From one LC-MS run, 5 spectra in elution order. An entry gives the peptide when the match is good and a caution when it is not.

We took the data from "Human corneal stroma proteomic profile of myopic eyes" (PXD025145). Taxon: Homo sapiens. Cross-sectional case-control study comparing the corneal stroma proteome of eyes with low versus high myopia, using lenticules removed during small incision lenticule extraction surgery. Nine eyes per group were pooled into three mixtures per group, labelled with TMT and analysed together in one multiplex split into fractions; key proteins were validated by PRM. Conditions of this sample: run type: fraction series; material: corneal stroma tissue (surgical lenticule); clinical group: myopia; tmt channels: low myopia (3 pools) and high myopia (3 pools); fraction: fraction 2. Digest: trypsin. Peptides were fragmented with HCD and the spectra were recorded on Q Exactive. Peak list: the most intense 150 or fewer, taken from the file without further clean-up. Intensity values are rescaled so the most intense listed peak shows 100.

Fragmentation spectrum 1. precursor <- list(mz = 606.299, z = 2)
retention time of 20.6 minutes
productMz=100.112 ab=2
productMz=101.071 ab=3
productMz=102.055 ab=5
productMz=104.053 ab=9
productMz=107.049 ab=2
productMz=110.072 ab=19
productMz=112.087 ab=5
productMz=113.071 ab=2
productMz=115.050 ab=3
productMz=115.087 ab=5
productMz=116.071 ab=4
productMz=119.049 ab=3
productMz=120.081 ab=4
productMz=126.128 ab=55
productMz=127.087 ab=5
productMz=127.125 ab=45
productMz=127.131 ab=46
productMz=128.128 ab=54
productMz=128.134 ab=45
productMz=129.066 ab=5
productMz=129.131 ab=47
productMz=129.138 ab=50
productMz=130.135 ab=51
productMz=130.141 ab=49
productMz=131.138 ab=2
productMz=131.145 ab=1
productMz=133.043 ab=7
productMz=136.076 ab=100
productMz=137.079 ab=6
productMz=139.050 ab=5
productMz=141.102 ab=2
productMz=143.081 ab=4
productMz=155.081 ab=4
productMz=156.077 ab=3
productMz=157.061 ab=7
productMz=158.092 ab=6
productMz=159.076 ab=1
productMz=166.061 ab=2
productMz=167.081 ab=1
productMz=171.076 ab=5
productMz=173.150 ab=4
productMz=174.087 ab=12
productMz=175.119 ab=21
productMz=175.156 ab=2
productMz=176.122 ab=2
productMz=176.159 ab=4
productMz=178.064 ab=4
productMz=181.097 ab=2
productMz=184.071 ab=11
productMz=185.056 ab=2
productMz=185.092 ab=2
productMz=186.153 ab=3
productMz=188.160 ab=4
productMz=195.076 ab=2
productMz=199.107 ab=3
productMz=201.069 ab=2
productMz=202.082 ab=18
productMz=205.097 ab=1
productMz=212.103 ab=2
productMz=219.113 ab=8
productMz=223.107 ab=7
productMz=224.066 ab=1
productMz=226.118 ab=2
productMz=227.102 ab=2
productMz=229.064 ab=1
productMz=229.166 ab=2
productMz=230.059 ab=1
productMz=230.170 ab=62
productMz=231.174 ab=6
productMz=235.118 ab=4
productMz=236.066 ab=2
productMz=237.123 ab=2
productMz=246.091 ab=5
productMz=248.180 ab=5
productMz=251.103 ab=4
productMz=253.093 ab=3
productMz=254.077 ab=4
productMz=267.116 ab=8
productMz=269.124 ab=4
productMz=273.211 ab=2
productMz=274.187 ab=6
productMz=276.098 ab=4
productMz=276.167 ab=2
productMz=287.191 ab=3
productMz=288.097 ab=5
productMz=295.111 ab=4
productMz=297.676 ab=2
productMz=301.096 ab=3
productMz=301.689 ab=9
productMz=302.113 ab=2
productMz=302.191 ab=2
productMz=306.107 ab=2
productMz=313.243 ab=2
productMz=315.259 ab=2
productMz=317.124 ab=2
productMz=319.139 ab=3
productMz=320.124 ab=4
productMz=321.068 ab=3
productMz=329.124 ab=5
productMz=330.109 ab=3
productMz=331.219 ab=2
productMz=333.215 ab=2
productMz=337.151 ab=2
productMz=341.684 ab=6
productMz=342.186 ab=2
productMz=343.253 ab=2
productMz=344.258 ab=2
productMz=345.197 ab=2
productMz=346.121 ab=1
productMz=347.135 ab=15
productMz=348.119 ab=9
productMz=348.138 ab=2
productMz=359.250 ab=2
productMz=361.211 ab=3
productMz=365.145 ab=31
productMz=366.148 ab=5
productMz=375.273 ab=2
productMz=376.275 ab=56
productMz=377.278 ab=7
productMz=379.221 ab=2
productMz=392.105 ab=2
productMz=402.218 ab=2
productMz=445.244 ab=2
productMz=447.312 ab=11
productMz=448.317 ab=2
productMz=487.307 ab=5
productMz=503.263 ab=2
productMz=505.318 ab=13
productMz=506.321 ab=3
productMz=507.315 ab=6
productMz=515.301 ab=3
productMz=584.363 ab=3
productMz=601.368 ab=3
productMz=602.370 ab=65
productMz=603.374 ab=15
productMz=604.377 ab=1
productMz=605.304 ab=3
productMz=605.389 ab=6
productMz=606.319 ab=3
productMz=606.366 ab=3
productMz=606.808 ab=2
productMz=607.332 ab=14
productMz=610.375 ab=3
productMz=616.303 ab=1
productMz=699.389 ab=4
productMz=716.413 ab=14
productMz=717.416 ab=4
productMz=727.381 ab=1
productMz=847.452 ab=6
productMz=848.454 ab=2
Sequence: NSYMNPEK(+229.16)
Posterior probability: 0.99
Alternative assignments: n/a
Calculated monoisotopic mass: 1210.5855 Da | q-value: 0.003 | Protein match: Neprilysin (MME, P08473) | Species: Homo sapiens
Annotation: 136.076: imm. Y, 602.370: y3, 230.170: cleaved tag, 376.275: y1, 126.128: reporter, 128.128: reporter, 130.135: reporter, 129.138: reporter, 130.141: reporter, 129.131: reporter, 127.131: reporter, 128.134: reporter, 127.125: reporter, 365.145: b3, 202.082: b2, 603.374: y3 iso1, 347.135: b3-H2O, 716.413: y4, 505.318: y2, 174.087: a2, 184.071: b2-H2O, 104.053: imm. M, 348.119: b3-NH3, 267.116: internal-YM-CO, 223.107: internal-SY-CO, 377.278: y1 iso1, 137.079: imm. Y iso1, 231.174: cleaved tag iso1, 847.452: y5, 487.307: y2-H2O, 246.091: internal-MN, 366.148: b3 iso1, 102.055: imm. E, 295.111: internal-YM, 717.416: y4 iso1, 251.103: internal-SY, 699.389: y4-NH3, 506.321: y2 iso1, 584.363: y3-H2O, 199.107: internal-PE-CO, 337.151: a3, 131.138: reporter, 227.102: internal-PE, 212.103: internal-NP, 348.138: b3-H2O iso1, 848.454: y5 iso1, 359.250: y1-NH3, 185.056: b2-NH3, 131.145: reporter, 604.377: y3 iso2

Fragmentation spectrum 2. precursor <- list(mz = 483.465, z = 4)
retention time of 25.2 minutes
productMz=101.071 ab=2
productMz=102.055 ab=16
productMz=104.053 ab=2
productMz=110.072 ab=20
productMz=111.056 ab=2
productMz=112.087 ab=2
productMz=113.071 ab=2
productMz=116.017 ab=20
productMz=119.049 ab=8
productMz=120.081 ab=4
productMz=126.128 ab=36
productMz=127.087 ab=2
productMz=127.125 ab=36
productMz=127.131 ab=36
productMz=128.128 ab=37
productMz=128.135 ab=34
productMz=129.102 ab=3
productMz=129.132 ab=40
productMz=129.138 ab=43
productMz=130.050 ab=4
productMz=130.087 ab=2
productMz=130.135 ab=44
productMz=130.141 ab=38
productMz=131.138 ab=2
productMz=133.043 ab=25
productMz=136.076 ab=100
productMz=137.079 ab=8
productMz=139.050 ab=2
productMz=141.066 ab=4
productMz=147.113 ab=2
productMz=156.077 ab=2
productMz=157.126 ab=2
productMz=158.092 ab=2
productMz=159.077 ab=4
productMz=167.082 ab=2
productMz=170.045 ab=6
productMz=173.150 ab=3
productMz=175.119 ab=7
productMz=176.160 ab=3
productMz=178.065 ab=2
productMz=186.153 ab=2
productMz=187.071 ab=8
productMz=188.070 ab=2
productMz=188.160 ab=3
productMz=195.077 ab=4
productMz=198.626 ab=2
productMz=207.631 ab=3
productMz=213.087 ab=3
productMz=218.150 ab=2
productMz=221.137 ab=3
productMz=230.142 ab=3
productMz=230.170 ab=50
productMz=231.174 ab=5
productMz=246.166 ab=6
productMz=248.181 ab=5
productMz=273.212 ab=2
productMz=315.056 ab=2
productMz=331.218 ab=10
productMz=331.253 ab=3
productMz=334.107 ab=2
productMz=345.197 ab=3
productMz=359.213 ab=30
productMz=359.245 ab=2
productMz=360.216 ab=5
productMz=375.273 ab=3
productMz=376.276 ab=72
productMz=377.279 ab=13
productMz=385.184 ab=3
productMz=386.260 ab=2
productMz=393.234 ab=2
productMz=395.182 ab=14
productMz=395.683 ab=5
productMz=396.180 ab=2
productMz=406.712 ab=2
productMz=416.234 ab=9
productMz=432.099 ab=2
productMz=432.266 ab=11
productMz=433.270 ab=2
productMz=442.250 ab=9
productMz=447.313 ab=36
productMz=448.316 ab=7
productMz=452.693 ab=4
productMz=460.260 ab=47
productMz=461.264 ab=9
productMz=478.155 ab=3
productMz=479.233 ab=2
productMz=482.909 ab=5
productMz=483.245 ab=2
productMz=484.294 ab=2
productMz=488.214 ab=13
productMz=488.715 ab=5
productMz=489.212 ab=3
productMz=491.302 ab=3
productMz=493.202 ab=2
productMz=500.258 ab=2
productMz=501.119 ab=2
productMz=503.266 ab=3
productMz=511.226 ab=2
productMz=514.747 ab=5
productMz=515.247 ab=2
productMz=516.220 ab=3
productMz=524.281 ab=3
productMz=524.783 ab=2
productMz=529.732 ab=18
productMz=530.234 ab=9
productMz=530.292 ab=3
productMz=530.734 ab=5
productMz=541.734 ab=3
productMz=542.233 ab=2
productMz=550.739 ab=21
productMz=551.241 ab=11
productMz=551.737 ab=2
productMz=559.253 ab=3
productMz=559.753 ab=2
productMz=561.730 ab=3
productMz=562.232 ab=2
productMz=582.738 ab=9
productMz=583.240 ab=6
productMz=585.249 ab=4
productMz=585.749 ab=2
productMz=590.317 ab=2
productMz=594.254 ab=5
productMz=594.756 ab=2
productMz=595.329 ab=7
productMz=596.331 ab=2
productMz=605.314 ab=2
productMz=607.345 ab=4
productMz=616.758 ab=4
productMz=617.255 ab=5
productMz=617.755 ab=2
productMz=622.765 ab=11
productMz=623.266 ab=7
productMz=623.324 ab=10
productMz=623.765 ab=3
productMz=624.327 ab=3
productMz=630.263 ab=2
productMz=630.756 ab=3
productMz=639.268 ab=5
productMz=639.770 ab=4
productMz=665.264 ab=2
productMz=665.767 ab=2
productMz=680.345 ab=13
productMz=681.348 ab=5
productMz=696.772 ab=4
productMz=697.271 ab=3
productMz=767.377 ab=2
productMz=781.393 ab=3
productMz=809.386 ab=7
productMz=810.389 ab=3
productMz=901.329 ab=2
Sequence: (+229.16)-ETYGEM(+15.99)ADC(+57.02)C(+57.02)AK(+229.16) and a sodium ion in place of a proton (+21.982 Da), position not fixed by the fragments
Posterior probability: 0.90
Alternative assignments: n/a
Protein match: Albumin (ALB, P02768) | Species: Homo sapiens
Annotation: 136.076: imm. Y, 376.276: y1, 230.170: cleaved tag, 460.260: b2, 130.135: reporter, 129.138: reporter, 129.132: reporter, 130.141: reporter, 128.128: reporter, 447.313: y2, 126.128: reporter, 127.131: reporter, 127.125: reporter, 128.135: reporter, 359.213: b1, 133.043: imm. C(cam), 529.732: y7-CH4SO^2, 102.055: imm. E, 488.214: y6^2, 377.279: y1 iso1, 680.345: b4, 432.266: a2, 331.218: a1, 623.324: b3, 461.264: b2 iso1, 442.250: b2-H2O, 530.234: y7-CH4SO^2 iso1, 137.079: imm. Y iso1, 187.071: internal-GE, 595.329: a3, 809.386: b5, 448.316: y2 iso1, 530.734: y7-CH4SO^2 iso2, 488.715: y6^2 iso1, 231.174: cleaved tag iso1, 681.348: b4 iso1, 360.216: b1 iso1, 452.693: y5^2, 607.345: y3, 159.077: internal-GE-CO, 624.327: b3 iso1, 561.730: y7^2, 781.393: a5, 489.212: y6^2 iso2, 810.389: b5 iso1, 359.245: y1-NH3, 104.053: imm. M, 605.314: b3-H2O, 767.377: y4, 596.331: a3 iso1, 433.270: a2 iso1, 131.138: reporter, 334.107: internal-GEM(+15.99), 562.232: y7^2 iso1, 590.317: y3-NH3

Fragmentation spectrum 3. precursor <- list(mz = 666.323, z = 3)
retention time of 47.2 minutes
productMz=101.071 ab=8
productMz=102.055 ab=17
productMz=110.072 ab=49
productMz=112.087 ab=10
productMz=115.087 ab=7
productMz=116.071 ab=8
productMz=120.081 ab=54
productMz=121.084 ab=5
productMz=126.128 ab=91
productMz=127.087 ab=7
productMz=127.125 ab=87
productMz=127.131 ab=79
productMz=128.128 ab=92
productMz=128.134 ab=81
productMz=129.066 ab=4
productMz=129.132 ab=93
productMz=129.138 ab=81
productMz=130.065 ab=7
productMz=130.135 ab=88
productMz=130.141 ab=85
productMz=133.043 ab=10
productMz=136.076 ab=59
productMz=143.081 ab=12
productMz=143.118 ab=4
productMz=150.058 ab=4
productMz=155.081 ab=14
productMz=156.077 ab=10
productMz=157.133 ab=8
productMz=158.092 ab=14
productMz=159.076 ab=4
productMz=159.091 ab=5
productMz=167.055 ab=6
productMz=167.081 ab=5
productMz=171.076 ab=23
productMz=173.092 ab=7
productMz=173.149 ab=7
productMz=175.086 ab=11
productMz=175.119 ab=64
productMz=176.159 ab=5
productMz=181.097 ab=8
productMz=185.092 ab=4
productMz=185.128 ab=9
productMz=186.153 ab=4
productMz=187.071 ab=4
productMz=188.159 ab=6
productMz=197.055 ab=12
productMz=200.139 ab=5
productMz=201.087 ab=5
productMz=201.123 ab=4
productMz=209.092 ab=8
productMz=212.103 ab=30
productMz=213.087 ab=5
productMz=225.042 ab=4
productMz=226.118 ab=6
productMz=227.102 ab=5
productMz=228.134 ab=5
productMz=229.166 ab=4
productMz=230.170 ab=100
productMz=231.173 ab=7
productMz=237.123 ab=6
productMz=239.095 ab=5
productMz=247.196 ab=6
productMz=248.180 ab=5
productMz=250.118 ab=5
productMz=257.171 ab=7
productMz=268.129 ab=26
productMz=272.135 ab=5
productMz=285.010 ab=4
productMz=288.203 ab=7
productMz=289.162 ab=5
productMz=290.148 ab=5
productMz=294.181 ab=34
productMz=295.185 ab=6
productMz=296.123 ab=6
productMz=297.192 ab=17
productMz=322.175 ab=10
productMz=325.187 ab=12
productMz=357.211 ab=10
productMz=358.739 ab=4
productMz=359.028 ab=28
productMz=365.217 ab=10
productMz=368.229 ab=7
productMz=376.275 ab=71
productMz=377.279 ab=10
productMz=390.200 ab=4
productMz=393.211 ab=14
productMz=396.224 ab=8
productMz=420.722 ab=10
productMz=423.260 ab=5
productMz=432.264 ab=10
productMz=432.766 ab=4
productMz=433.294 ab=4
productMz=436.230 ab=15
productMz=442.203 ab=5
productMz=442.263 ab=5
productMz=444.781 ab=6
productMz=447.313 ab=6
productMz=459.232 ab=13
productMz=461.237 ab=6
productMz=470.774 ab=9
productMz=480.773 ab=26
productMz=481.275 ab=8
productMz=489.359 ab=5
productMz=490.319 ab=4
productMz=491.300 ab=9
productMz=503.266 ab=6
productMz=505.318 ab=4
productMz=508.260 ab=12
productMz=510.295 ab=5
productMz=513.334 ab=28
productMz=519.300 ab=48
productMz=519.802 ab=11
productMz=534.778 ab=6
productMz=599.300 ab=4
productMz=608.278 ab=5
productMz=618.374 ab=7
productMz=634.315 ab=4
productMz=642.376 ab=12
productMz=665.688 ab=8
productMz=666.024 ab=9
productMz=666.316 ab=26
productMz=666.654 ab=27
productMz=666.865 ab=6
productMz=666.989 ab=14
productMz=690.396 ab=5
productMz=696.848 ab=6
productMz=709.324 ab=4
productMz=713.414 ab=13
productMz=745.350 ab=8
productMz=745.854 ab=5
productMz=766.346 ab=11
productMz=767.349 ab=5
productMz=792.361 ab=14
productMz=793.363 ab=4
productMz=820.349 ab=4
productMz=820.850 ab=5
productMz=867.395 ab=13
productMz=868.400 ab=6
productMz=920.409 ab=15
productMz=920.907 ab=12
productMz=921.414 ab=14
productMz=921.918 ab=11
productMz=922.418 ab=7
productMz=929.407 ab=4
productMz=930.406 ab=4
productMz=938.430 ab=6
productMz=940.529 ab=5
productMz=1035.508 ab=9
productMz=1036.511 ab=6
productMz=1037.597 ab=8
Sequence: unidentified

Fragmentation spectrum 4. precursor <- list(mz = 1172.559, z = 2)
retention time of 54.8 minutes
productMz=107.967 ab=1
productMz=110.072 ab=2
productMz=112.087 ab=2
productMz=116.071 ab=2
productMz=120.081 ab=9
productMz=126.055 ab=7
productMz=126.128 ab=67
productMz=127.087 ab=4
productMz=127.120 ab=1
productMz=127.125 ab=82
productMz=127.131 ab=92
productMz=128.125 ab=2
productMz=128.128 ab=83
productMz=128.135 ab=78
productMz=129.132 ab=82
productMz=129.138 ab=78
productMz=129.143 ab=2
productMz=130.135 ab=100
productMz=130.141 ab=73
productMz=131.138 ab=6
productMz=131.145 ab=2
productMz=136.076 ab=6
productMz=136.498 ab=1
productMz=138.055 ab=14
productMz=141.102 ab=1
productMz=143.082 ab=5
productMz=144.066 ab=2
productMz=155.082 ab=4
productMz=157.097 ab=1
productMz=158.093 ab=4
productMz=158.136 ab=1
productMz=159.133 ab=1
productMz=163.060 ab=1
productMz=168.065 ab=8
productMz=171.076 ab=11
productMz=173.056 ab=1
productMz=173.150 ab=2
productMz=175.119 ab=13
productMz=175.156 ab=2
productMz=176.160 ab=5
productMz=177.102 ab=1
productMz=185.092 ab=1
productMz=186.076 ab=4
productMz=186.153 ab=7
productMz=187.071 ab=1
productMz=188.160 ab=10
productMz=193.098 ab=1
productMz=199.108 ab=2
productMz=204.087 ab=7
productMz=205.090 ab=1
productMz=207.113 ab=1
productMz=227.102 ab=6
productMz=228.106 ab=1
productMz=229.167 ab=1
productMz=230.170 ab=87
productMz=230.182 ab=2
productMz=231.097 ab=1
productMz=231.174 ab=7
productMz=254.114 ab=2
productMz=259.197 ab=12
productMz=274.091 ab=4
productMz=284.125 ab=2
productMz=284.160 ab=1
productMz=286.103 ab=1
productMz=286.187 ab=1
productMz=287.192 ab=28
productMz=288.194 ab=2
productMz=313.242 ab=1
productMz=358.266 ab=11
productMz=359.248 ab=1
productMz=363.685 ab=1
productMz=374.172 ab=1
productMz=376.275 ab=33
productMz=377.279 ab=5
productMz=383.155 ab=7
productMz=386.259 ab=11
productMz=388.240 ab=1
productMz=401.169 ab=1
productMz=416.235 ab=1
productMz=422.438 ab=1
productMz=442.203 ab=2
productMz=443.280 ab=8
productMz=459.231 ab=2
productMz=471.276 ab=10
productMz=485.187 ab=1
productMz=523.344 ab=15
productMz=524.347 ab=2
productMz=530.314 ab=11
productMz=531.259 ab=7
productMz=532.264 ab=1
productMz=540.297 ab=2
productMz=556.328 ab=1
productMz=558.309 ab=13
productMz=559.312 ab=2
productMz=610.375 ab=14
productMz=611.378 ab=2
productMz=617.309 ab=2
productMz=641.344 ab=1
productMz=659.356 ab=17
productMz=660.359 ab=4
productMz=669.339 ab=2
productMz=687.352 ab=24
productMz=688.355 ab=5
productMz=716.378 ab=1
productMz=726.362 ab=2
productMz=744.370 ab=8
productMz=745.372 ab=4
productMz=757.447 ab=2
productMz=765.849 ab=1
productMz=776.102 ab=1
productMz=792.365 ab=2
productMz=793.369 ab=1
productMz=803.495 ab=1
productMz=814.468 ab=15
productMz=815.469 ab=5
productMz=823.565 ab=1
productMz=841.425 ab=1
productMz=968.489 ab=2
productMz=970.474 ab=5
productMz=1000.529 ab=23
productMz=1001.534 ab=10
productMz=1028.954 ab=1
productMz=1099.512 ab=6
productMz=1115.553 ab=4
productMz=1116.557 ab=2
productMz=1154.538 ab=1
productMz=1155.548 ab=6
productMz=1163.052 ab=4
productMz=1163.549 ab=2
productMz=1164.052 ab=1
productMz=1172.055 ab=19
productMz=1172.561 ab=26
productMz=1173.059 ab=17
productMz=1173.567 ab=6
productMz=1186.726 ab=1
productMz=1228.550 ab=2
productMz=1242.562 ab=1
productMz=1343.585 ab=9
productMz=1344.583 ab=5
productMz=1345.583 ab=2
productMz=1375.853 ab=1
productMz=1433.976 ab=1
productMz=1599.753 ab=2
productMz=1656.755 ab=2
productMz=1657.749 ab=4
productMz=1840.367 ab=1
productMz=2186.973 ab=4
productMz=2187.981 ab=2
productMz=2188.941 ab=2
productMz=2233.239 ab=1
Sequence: (+229.16)-GPSSEGPEEEDGEGFSFK(+229.16) at M+1
Posterior probability: 0.99
Alternative assignments: n/a
Calculated monoisotopic mass: 2342.0956 Da | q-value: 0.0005 | Protein match: Matrix-remodeling-associated protein 7 (MXRA7, P84157) | Species: Homo sapiens
Annotation: 130.135: reporter, 127.131: reporter, 230.170: cleaved tag, 128.128: reporter, 129.132: reporter, 127.125: reporter, 128.135: reporter, 129.138: reporter, 130.141: reporter, 126.128: reporter, 376.275: y1, 287.192: b1, 1172.561: prec^2 iso1, 687.352: b5, 1000.529: y7, 1172.055: prec^2, 659.356: a5, 1173.059: prec^2 iso2, 523.344: y2, 814.468: y5, 610.375: y3, 558.309: b4, 259.197: a1, 530.314: a4, 358.266: y1-H2O, 1001.534: y7 iso1, 471.276: b3, 1343.585: b11, 120.081: imm. F, 744.370: b6, 443.280: a3, 231.174: cleaved tag iso1, 1099.512: b9, 227.102: internal-PE, 131.138: reporter, 1173.567: prec^2 iso3, 970.474: b8, 688.355: b5 iso1, 377.279: y1 iso1, 1344.583: b11 iso1, 815.469: y5 iso1, 127.087: internal-GP-CO, 1115.553: y8, 1657.749: y13 iso1, 155.082: internal-GP, 660.359: a5 iso1, 1163.052: prec-H2O^2, 745.372: b6 iso1, 1116.557: y8 iso1, 1656.755: y13, 129.143: reporter, 1228.550: b10, 559.312: b4 iso1, 757.447: y4, 131.145: reporter, 524.347: y2 iso1, 669.339: b5-H2O, 1163.549: prec-H2O^2 iso1, 284.125: internal-EGP, 540.297: b4-H2O, 288.194: b1 iso1, 128.125: reporter, 1345.583: b11 iso2, 199.108: internal-PE-CO, 726.362: b6-H2O, 1599.753: y12, 611.378: y3 iso1, 157.097: internal-PS-CO, 1164.052: prec-H2O^2 iso2, 401.169: internal-PSSE, 359.248: y1-NH3, 716.378: a6, 127.120: reporter, 485.187: internal-PEEE, 187.071: internal-EG, 1028.954: y17^2, 228.106: internal-PE iso1, 173.056: internal-DG, 841.425: b7, 185.092: internal-PS

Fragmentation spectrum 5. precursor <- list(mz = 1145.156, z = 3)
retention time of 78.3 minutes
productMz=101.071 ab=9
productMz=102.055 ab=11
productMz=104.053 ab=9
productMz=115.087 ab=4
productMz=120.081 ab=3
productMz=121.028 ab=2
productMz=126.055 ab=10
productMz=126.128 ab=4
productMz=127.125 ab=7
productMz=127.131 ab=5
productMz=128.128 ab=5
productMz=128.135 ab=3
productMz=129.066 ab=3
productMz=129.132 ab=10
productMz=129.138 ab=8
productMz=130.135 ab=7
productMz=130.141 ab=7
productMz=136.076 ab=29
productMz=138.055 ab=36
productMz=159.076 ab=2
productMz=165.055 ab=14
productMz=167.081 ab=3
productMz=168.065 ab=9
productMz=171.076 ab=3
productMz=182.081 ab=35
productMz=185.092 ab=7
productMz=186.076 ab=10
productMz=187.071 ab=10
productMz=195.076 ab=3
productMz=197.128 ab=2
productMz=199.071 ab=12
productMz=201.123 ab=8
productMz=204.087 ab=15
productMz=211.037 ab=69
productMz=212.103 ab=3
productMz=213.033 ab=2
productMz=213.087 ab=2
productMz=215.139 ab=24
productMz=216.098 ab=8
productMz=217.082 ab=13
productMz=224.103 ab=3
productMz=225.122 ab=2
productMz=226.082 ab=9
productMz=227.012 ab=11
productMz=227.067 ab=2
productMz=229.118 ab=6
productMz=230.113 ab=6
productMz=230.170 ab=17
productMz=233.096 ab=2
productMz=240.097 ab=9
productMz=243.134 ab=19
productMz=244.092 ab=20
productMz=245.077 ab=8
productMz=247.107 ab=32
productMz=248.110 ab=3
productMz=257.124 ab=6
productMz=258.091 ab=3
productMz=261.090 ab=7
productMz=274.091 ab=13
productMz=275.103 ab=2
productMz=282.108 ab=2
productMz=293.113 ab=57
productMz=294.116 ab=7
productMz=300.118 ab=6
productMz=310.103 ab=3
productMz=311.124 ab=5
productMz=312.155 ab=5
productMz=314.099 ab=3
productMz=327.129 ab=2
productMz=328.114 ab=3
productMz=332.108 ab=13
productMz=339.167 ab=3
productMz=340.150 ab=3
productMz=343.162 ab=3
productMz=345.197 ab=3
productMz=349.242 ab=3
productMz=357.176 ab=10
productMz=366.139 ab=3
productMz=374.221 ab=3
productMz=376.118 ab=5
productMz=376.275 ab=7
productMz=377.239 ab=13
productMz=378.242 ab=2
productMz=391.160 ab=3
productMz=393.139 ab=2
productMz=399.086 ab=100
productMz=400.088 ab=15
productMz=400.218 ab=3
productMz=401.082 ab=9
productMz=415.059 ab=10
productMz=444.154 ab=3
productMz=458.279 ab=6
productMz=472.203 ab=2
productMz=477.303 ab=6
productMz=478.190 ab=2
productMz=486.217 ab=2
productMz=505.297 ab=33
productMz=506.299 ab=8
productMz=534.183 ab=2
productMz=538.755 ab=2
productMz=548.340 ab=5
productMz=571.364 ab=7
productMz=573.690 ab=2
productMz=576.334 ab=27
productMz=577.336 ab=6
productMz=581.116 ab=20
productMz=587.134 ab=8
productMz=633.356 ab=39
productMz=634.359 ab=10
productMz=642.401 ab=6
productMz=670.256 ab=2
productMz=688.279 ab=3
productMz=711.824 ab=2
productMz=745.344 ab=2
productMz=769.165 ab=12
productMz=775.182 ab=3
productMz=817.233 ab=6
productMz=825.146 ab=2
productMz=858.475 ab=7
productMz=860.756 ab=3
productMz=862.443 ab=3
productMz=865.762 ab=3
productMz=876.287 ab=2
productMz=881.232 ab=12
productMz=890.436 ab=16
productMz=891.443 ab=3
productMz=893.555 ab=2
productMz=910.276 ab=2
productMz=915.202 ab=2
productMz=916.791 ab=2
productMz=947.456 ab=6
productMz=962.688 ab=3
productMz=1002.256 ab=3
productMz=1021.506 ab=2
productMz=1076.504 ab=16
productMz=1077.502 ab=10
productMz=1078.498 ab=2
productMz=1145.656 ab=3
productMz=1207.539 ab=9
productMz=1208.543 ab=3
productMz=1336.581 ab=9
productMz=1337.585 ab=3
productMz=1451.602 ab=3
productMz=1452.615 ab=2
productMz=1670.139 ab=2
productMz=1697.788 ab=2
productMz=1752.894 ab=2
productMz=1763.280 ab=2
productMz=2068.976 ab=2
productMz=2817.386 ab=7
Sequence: (+229.16)-FQAGPC(+57.02)GEM(+15.99)EDTTQQSSGYSEDLNEIEY at M+3
Posterior probability: 0.90
Alternative assignments: n/a
Calculated monoisotopic mass: 3429.4340 Da | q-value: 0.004 | Protein match: MAM domain-containing protein 2 (MAMDC2, Q7Z304) | Species: Homo sapiens
Annotation: 293.113: y2-H2O, 633.356: b4, 182.081: y1, 505.297: b2, 136.076: imm. Y, 576.334: b3, 230.170: cleaved tag, 1076.504: b8, 890.436: b6, 332.108: internal-SED, 377.239: b1, 102.055: imm. E, 1077.502: b8 iso1, 634.359: b4 iso1, 357.176: internal-LNE, 129.132: reporter, 101.071: imm. Q, 104.053: imm. M, 506.299: b2 iso1, 129.138: reporter, 130.141: reporter, 130.135: reporter, 294.116: y2-H2O iso1, 127.125: reporter, 947.456: b7, 577.336: b3 iso1, 477.303: a2, 257.124: internal-QAG, 128.128: reporter, 127.131: reporter, 548.340: a3, 311.124: y2, 126.128: reporter, 120.081: imm. F, 128.135: reporter, 444.154: internal-PC(+57.02)GE, 891.443: b6 iso1, 862.443: a6, 314.099: internal-SED-H2O, 339.167: internal-LNE-H2O, 349.242: a1, 343.162: internal-DLN, 472.203: internal-EDLN, 378.242: b1 iso1, 486.217: internal-NEIE, 1078.498: b8 iso2